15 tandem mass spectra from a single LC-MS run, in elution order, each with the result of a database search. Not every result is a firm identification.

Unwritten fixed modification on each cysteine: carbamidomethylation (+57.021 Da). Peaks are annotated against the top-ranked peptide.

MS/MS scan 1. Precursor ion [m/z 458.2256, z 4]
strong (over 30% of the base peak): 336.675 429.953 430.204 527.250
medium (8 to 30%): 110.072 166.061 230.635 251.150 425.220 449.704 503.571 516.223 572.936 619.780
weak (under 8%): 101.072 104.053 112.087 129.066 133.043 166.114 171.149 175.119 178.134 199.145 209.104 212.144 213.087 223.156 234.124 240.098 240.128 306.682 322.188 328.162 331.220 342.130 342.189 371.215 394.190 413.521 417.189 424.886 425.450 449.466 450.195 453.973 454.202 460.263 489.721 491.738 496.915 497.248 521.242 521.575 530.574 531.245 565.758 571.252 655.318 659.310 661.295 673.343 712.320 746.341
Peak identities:
101.072,imm. Q
110.072,imm. H
112.087,imm. R-NH3
133.043,imm. C(cam)
166.114,y2++
175.119,y1
223.156,a2
251.150,b2
322.188,b3
331.220,y2
342.189,internal AGGR
371.215,y3-NH3
413.521,y10+++
429.953,y15++++
430.204,y15++++ M+1
453.973,precursor-NH3++++
454.202,y7++
489.721,y8++
503.571,y13+++
527.250,y14+++
531.245,y4-NH3
571.252,y9++
572.936,y15+++
619.780,y10++
659.310,y5-NH3
746.341,y13-NH3++
Potential peptides: {"IHAGGRPYACAQCGRR": "firm, 99%"}
Order not fixed by the main ion series: G4-R6, C10-G14

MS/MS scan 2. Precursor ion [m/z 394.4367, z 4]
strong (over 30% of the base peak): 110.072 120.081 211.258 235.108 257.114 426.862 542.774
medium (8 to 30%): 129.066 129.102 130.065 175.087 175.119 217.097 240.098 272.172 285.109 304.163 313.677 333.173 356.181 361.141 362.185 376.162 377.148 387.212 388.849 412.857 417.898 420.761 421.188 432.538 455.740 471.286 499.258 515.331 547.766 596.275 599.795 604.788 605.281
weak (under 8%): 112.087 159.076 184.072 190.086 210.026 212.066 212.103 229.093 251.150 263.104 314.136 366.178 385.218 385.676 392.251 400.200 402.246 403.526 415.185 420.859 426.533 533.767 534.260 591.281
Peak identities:
110.072,imm. H
112.087,imm. R-NH3
120.081,imm. F
159.076,internal SA
175.119,y1
229.093,internal NN
235.108,a2
263.104,b2
304.163,y7+++
313.677,y5++
333.173,y8+++
362.185,y9+++
376.162,internal FNN
377.148,b3
387.212,y6++
400.200,y10+++
455.740,y7++
499.258,y8++
533.767,y9-H2O++
534.260,y9-NH3++
542.774,y9++
591.281,y10-NH3++
599.795,y10++
Potential peptides: {"DFNNSSHFSAHRR": "firm, 99%"}
Protein: Zinc finger and SCAN domain-containing protein 20 (ZSCAN20, P17040)
Order not fixed by the main ion series: D1-F2, S9-R12

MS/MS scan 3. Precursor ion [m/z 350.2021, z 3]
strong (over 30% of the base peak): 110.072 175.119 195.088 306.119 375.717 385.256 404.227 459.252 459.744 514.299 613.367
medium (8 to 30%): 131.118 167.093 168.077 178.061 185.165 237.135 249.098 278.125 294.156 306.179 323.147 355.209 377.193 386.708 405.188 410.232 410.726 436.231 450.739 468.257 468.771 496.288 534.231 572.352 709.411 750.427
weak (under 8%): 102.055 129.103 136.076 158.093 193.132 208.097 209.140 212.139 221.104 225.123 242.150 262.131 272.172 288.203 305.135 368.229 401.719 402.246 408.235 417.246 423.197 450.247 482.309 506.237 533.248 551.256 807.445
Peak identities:
102.055,imm. E
110.072,imm. H
158.093,y1-NH3
167.093,internal GH-CO
175.119,y1
193.132,y3++
195.088,internal GH
209.140,internal HV-CO
225.123,b2-NH3
237.135,internal HV
242.150,b2
288.203,y2
294.156,internal GHV
323.147,internal QGH
368.229,y3-NH3
375.717,y6++
385.256,y3
404.227,y7++
408.235,a4
423.197,internal GHVE
436.231,b4
459.252,y8-H2O++
459.744,y8-NH3++
468.257,y8++
496.288,y4-H2O
514.299,y4
613.367,y5
750.427,y6
807.445,y7
Potential peptides: {"LQGHVEPLR": "firm, 99%"}
Protein: E3 ubiquitin-protein ligase TRIM41 (TRIM41, Q8WV44)
Order not fixed by the main ion series: none

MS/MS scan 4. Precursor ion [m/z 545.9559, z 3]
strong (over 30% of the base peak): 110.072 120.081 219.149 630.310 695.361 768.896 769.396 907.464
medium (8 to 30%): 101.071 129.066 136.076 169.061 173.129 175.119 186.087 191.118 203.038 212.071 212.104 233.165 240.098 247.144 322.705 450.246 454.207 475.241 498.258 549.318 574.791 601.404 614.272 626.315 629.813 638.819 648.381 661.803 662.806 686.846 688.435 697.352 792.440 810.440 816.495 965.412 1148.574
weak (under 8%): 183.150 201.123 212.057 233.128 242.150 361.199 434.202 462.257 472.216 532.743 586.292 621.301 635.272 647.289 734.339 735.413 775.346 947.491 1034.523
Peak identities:
101.071,imm. Q
110.072,imm. H
120.081,imm. F
175.119,y1
219.149,a2
242.150,internal IQ
247.144,b2
361.199,y2
450.246,internal HLAQ
498.258,y3
574.791,y9++
626.315,y4
629.813,b11-NH3++
630.310,y10-NH3++
638.819,y10++
686.846,y11-NH3++
695.361,y11++
697.352,y5
768.896,y12++
769.396,y12++ M+1
810.440,y6
947.491,y7
1034.523,y8
1148.574,y9
Potential peptides: {"VFIQNSHLAQHWR": "firm, 99%"}
Protein: Zinc finger protein 480 (ZNF480, Q8WV37)
Order not fixed by the main ion series: none

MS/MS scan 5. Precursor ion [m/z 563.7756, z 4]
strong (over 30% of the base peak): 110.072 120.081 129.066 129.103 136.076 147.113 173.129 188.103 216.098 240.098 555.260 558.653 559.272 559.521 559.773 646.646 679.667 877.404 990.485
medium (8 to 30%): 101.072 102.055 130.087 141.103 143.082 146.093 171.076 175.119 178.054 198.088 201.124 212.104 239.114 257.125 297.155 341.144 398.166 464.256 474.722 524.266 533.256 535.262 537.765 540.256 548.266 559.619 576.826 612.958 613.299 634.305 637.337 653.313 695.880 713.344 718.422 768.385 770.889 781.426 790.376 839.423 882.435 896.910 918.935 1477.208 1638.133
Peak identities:
102.055,imm. E
110.072,imm. H
120.081,imm. F
129.103,y1-H2O
130.087,y1-NH3
147.113,y1
173.129,internal TV-CO
188.103,a2
198.088,b2-H2O
201.124,internal TV
216.098,b2
297.155,b3-H2O
524.266,y4
535.262,y18++++
559.272,precursor-H2O++++
559.521,precursor-NH3++++
559.619,y14+++
559.773,precursor-NH3++++ M+1
612.958,y15+++
613.299,y15+++ M+1
637.337,y11++
646.646,y16+++
653.313,y5
679.667,y17+++
713.344,y18+++
790.376,y6
877.404,y7
918.935,y15++
990.485,y8
Potential peptides: {"NTVTCHHELAVLSHETFEK": "firm, 99%"}
Protein: Serine/threonine-protein kinase Nek10 (NEK10, Q6ZWH5)
Order not fixed by the main ion series: H6-E8, L9-V11, T16-E18

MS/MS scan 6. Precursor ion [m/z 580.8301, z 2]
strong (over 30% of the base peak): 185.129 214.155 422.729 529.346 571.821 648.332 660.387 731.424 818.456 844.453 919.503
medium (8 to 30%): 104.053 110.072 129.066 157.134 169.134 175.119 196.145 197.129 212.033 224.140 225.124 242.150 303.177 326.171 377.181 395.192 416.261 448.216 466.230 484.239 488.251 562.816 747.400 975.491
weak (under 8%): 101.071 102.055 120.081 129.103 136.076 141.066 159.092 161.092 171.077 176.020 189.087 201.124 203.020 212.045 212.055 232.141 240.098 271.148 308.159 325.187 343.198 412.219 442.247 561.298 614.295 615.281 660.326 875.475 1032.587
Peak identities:
101.071,a1
104.053,imm. M
161.092,internal TS-CO
171.077,internal TS-H2O
175.119,y1
189.087,internal TS
214.155,a2
224.140,b2-H2O
225.124,b2-NH3
242.150,b2
303.177,y2
325.187,b3-H2O
326.171,b3-NH3
343.198,b3
412.219,b4-H2O
416.261,y3
484.239,b5-NH3
529.346,y4
571.821,precursor-H2O++
614.295,b6-H2O
615.281,b6-NH3
660.387,y5
731.424,y6
818.456,y7
919.503,y8
1032.587,y9
Potential peptides: {"QLTSAMLLQR": "firm, 99%"}
Protein: E3 SUMO-protein ligase PIAS2 (PIAS2, O75928)
Order not fixed by the main ion series: none
Probably mixed in: AIMPVSLSEGR, 2+, precursor 580.31. Ions: b2 185.129, y2 232.141, y4 448.216, y5 561.298, y6 648.332, y7 747.400, y8 844.453, y9 975.491

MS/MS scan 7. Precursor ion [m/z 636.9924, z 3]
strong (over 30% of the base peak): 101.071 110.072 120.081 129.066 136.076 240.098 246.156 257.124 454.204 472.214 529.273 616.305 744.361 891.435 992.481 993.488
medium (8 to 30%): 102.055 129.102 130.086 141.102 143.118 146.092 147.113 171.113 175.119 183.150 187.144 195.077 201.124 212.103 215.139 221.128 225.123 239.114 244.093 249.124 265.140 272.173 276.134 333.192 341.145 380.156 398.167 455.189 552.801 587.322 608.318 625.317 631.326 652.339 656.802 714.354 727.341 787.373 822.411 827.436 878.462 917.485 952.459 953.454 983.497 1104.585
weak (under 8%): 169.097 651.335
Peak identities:
101.071,imm. Q
120.081,imm. F
175.119,y1
201.124,a2
246.156,y2
265.140,y5++
333.192,internal KFG
529.273,y5
616.305,y6
631.326,precursor-NH3+++
727.341,y7-NH3
744.361,y7
891.435,y8
992.481,y9
993.488,y9 M+1
Potential peptides: {"IDDKKFGLTFQSPADAR": "good, 90%"}
Protein: Sprouty-related, EVH1 domain-containing protein 1 (SPRED1, Q7Z699)
Order not fixed by the main ion series: I1-L8, P13-D15

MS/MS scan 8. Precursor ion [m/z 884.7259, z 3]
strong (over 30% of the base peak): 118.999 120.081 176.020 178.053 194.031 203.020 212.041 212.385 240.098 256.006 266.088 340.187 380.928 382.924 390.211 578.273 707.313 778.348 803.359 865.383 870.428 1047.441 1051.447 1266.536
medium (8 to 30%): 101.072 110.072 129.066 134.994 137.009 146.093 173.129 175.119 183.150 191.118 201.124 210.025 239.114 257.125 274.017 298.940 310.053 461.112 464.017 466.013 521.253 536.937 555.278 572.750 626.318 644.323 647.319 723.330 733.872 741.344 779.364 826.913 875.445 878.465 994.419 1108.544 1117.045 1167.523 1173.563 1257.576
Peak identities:
101.072,imm. Q
175.119,y1
340.187,internal PLE
390.211,y3
521.253,y4
555.278,internal PLESQ
578.273,y5
626.318,b7-H2O
644.323,b7
707.313,y6
741.344,b8-H2O
778.348,y7
803.359,y15++
865.383,y8
994.419,y9
1047.441,b10
1051.447,y10
1257.576,b12
1266.536,y12
Potential peptides: {"ELGSSGLDCQPLESQGESAEGMSQR": "firm, 99%"}
Protein: Zinc finger protein 7 (ZNF7, P17097)
Order not fixed by the main ion series: E1-L7, D8-Q10, P11-L12, S14-Q15, S23-Q24

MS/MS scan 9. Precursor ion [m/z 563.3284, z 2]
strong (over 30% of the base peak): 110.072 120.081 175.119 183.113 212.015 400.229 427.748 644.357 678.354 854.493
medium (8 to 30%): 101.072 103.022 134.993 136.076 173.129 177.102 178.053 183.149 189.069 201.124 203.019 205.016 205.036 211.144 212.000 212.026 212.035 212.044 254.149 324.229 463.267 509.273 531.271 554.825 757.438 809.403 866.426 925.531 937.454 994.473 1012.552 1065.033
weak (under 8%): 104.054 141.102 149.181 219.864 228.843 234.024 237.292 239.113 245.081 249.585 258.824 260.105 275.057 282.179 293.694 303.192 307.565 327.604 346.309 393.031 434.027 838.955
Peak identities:
101.072,imm. Q
104.054,imm. M
173.129,a2
175.119,y1
183.113,b2-H2O
183.149,internal PL-CO
201.124,b2
211.144,internal PL
254.149,b3-H2O
282.179,internal APL
324.229,internal PLL
400.229,y3
427.748,y7++
463.267,y8++
531.271,y4
644.357,y5
757.438,y6
854.493,y7
925.531,y8
1012.552,y9
Potential peptides: {"ISAPLLMPQR": "firm, 99%"}
Protein: Class E basic helix-loop-helix protein 40 (BHLHE40, O14503)
Order not fixed by the main ion series: P8-Q9

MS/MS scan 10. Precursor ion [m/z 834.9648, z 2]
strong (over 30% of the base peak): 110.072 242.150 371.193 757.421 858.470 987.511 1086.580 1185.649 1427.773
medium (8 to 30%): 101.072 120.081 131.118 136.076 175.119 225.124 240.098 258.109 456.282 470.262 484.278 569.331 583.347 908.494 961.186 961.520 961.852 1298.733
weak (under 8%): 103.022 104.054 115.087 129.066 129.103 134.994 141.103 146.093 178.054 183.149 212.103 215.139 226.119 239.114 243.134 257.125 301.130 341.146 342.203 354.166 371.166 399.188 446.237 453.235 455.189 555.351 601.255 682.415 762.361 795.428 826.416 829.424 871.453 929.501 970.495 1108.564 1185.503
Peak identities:
101.072,imm. Q
175.119,y1
215.139,internal TL
225.124,b2-NH3
240.098,internal QE-H2O
242.150,b2
243.134,internal EI
258.109,internal QE
342.203,internal EIV
354.166,b3-NH3
371.193,b3
446.237,y4
456.282,a4
470.262,internal QEIV
484.278,b4
555.351,a5
583.347,b5
682.415,b6
757.421,y7
858.470,y8
987.511,y9
1086.580,y10
1185.649,y11
1298.733,y12
1427.773,y13
Potential peptides: {"IQEIVVETPTLAAER": "firm, 99%"}
Protein: UBX domain-containing protein 11 (UBXN11, Q5T124)
Order not fixed by the main ion series: I1-Q2, P9-L11, A12-E14

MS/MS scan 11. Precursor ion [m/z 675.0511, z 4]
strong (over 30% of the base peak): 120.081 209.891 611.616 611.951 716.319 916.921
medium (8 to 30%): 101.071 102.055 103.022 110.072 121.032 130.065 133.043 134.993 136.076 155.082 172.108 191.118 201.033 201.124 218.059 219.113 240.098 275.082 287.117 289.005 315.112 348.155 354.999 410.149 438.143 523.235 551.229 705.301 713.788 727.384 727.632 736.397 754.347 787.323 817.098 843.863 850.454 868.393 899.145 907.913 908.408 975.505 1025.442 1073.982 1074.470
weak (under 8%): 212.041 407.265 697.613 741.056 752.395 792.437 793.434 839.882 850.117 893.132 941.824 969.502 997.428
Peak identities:
110.072,imm. H
120.081,imm. F
133.043,imm. C(cam)
136.076,imm. Y
155.082,internal PG
218.059,b2
275.082,b3
315.112,internal PGC
407.265,y3
410.149,a4
438.143,b4
523.235,a5
551.229,b5
611.616,y16+++
611.951,y16+++ M+1
705.301,b7
716.319,y19+++
792.437,y6
839.882,y14++
868.393,y15++
907.913,y16-H2O++
908.408,y16-NH3++
916.921,y16++
1025.442,y18++
1073.982,y19++
Potential peptides: {"GCGYLPGCPGSN(deam)GFHNNDTFHFLK": "fair, 65%", "GCGYLPGCPGSNGFHN(deam)NDTFHFLK": "speculative, 15%", "GCGYLPGCPGSNGFHNN(deam)DTFHFLK": "speculative, 10%"}
The peaks do not settle the modification site.
Protein: Urokinase plasminogen activator surface receptor (PLAUR, Q03405)

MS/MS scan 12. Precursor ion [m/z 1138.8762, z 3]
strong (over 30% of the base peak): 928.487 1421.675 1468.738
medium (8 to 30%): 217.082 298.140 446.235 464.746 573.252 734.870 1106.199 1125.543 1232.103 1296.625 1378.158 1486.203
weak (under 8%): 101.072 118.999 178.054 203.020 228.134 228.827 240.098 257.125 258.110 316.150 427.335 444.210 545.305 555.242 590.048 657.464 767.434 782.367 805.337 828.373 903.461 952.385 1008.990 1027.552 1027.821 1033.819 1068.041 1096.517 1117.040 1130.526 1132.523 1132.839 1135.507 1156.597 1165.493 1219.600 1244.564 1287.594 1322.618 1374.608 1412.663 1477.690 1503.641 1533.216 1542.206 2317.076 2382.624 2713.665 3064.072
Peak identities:
101.072,imm. Q
217.082,b2
228.134,internal VQ
240.098,internal QE-H2O
258.110,internal QE
298.140,b3-H2O
316.150,b3
444.210,b4
446.235,y5
464.746,y10++
545.305,y6
555.242,b5-H2O
573.252,b5
734.870,y15++
805.337,b7-H2O
903.461,y18++
928.487,y10
952.385,b8
1027.552,y11
1033.819,y29+++
1068.041,y21++
1117.040,y22-NH3++
1125.543,y22++
1156.597,y12
1165.493,b10
1232.103,y24++
1296.625,y25++
1378.158,y26++
1412.663,y27-H2O++
1421.675,y27++
1468.738,y15
1477.690,y28-NH3++
1486.203,y28++
Potential peptides: {"DTVQESYENVDSLESHIPSQEVPGTQVGQGGK": "firm, 99%"}
Protein: Zinc finger protein 263 (ZNF263, O14978)
Order not fixed by the main ion series: D1-T2, N9-V10, S12-E14, S15-I17, P18-Q20, P23-Q26, G28-K32

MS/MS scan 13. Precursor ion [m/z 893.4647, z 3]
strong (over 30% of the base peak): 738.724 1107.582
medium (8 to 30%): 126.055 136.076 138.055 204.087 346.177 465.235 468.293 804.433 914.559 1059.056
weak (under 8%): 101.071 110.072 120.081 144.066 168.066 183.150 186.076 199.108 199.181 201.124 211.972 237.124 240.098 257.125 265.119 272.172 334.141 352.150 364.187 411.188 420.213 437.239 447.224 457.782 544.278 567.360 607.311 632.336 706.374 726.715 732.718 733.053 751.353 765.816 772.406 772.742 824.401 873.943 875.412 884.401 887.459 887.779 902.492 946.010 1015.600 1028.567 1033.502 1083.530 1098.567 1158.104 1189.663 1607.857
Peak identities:
110.072,imm. H
136.076,imm. Y
199.108,internal TP
201.124,b2
237.124,internal YT-CO
265.119,internal YT
272.172,y2
334.141,internal SYT-H2O
346.177,b3-H2O
352.150,internal SYT
364.187,b3
411.188,internal PPES
437.239,a4
447.224,b4-H2O
457.782,y8++
465.235,b4
468.293,y4
544.278,b5-H2O
567.360,y5
607.311,internal PPESPV
772.406,y22+++
772.742,y22+++ M+1
804.433,y15++
875.412,b8
887.459,precursor-H2O+++
902.492,y17++
914.559,y8
946.010,y18++
1015.600,y9
1059.056,y20++
1098.567,y21-H2O++
1107.582,y21++
1158.104,y22++
1189.663,y11
1607.857,y15
Potential peptides: {"ISYTPPESPVPSYASSTPLHVPVPR": "firm, 99%"}
Protein: Transcription factor ETV6 (ETV6, P41212)
Order not fixed by the main ion series: I1-S2, P6-E7, P9-V10, P11-A14, P18-H20, P22-V23, P24-R25

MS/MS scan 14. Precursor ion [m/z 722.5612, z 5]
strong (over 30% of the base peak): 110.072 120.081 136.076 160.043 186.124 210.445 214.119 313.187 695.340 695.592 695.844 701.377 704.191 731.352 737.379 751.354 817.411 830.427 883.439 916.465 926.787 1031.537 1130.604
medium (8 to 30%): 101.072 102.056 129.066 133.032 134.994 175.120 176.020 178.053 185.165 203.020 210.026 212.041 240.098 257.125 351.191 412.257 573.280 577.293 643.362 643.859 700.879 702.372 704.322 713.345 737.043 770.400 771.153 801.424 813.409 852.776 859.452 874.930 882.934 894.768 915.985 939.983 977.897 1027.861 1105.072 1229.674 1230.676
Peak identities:
101.072,imm. Q
102.056,imm. E
110.072,imm. H
120.081,imm. F
175.120,y1
643.362,y5
713.345,b6-H2O
731.352,b6
737.043,y19+++
737.379,y19+++ M+1
830.427,b7
926.787,y24+++
1105.072,y19++
Potential peptides: {"TIHMTFVPDEEVGGHQGMELFVQRPEFHALR as its M+1 isotope": "tentative, 55%"}

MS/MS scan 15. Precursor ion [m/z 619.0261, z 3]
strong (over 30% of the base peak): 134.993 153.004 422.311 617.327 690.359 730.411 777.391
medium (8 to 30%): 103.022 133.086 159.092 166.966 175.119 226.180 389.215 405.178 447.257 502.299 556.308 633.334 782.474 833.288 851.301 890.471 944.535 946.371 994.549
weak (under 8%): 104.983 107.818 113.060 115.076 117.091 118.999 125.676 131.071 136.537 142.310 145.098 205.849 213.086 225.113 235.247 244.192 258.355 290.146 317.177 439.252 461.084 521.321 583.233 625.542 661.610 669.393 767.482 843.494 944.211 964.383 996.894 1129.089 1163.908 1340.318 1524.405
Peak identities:
145.098,a2
175.119,y1
290.146,y2
389.215,y3
502.299,y4
556.308,b6
617.327,y5
669.393,b7
730.411,y6
782.474,b8
843.494,y7
944.535,y8
994.549,b10-H2O
Potential peptides: {"TALQAALLETLLDLVDR": "firm, 99%"}
Protein: Centrosomal protein of 72 kDa (CEP72, Q9P209)
Order not fixed by the main ion series: T1-A6

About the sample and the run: Sample from Homo sapiens. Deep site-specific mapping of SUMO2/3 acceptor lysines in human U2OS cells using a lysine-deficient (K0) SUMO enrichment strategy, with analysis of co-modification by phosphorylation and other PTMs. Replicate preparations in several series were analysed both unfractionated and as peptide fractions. The sample: strain: U2OS; material: cells; method: Q Exactive HF. Proteins were subjected to digestion with trypsin. Fragmentation = HCD.